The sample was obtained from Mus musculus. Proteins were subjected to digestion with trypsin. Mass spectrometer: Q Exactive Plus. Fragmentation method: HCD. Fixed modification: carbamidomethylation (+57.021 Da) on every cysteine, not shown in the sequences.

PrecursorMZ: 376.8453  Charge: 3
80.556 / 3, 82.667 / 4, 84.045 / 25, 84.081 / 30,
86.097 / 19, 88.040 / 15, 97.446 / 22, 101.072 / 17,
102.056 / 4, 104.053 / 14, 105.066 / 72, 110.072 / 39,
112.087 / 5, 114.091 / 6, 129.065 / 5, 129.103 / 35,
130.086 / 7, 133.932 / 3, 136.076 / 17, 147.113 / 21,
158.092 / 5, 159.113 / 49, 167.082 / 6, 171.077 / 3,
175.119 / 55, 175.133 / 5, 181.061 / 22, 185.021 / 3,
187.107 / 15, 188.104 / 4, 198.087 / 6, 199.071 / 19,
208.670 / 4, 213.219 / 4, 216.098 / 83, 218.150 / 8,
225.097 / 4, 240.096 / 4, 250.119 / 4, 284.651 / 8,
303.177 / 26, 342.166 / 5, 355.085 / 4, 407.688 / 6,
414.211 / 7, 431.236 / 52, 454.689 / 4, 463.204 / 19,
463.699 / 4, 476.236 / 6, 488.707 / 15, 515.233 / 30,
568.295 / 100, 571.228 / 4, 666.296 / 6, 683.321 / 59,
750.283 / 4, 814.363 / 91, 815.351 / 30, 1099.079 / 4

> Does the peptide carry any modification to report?
The answer is no.

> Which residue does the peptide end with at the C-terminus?
Arginine, written R.

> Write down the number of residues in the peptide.
A total of 9 residues.

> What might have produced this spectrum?
VSQMDHQQR
ID confidence: very strong, 99%

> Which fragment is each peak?
y4 (568.295), y6 (814.363), int(SQ) (216.098), y5 (683.321), y1 (175.119), y3 (431.236), a2 (159.113), immonium H (110.072), y8^2 (515.233), y2 (303.177), immonium Q-17 (84.045), y7-17^2 (463.204), immonium Q (101.072), b2 (187.107), immonium D (88.040), immonium M (104.053), y4^2 (284.651), y3-17 (414.211), int(SQ-18) (198.087), y5-17 (666.296), y6^2 (407.688), immonium R-17 (112.087), y1-17 (158.092), y5^2 (342.166), int(SQ-28) (188.104)

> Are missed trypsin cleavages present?
The peptide contains none.

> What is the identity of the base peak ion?
The peak at m/z 568.295 is assigned to y4, which represents the last 4 residues (HQQR), charge 1+.

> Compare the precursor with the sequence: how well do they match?
The calculated m/z equals 376.8453; accordingly, the error equals -0.1 ppm.